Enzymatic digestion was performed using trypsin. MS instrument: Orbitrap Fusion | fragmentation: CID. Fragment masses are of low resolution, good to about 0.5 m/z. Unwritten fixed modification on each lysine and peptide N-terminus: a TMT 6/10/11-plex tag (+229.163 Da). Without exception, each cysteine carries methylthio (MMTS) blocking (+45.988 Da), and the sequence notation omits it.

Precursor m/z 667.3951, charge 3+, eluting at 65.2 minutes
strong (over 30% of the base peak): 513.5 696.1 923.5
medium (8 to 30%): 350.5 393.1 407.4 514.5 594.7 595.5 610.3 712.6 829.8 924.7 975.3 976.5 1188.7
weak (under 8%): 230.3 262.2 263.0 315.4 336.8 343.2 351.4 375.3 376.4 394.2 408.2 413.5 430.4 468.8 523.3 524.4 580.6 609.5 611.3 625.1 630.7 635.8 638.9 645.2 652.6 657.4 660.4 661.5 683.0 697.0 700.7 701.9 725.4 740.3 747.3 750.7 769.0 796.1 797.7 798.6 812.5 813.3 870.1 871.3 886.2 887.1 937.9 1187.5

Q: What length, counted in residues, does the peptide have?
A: Residue count: 11.

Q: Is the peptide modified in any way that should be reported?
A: Nope.

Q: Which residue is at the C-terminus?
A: Lysine, i.e. K.

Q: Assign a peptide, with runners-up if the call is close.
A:
* IKIPDYSDSFK 99%

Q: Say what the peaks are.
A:
b1: 343.2
b2++: 350.5
y1: 376.4
b5++: 513.5
y2: 523.3
y8++ or b6++: 594.7
y3: 610.3
y3 M+1: 611.3
b8++: 696.1
y4: 725.4
y5: 812.5
y10++: 829.8
y6: 975.3
y6 M+1: 976.5
y8: 1187.5
b6: 1188.7

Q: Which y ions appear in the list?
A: y1, y2, y3, y4, y5, y6, y8 and y10.

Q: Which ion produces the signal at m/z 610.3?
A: The m/z 610.3 peak is y3, meaning the last 3 residues (SFK), charge 1+.

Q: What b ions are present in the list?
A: b1, b2, b5, b6 and b8.